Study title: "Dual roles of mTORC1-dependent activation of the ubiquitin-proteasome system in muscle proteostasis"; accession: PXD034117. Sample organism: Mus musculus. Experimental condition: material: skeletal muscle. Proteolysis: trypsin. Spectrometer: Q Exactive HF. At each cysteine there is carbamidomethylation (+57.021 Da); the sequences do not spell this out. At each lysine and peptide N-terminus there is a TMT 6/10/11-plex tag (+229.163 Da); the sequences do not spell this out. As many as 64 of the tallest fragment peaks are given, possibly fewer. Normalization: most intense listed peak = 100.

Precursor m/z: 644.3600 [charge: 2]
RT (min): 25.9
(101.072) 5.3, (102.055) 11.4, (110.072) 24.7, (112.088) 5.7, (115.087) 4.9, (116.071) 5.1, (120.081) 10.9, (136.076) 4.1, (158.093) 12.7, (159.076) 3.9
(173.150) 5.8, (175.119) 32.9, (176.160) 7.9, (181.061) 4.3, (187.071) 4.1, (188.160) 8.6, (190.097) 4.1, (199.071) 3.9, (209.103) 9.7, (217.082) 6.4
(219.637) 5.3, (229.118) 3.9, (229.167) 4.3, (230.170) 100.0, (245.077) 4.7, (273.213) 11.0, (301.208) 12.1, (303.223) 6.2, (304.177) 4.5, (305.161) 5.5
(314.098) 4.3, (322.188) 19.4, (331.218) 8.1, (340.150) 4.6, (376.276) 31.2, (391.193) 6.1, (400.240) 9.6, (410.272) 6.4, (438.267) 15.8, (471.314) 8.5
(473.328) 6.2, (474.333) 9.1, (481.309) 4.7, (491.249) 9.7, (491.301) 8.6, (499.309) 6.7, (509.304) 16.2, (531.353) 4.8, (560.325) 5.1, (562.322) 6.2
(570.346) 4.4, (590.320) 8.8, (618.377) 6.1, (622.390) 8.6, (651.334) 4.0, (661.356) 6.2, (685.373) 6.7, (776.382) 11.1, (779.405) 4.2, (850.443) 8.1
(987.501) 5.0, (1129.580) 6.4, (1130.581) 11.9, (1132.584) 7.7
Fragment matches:
mz,ion
175.119,y1
322.188,y2
779.405,y6
850.443,y7
987.501,y8
301.208,b1
438.267,b2
509.304,b3
622.390,b4
158.093,y1-NH3
304.177,y2-H2O
305.161,y2-NH3
273.213,a1
410.272,a2
481.309,a3
101.072,Imm-Q
102.055,Imm-E
110.072,Imm-H
112.088,Imm-R-NH3
120.081,Imm-F
230.170,cleaved tag
Best hit: AHALQSEFR
Assignment confidence: 90%
Precursor mass error: +9.3 ppm
Explained intensity: 52%
Cleavages seen: 6 of 8
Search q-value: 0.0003
Protein match: Nebulin-related-anchoring protein (Nrap, Q80XB4)
Protein positions: 1400-1408
Taxon: Mus musculus
Neutral mass: 1286.705 Da